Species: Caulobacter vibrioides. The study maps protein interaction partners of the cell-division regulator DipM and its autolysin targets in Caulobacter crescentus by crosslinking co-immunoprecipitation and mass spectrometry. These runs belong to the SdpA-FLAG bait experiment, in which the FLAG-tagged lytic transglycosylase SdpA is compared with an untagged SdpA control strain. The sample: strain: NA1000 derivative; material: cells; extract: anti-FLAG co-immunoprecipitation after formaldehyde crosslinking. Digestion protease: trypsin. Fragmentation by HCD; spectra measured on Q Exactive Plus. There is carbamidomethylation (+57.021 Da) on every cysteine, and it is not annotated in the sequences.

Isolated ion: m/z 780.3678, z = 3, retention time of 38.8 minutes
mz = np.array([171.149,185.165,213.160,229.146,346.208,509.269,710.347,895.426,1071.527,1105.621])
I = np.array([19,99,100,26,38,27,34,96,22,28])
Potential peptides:
1. IVVTTSSSGMYGNFGQSNYGAAK (0.60)
2. none of these (0.40)
Interpreted peaks:
346.21 → y4
509.27 → y5
710.35 → y7
895.43 → y9
213.16 → b2
185.17 → a2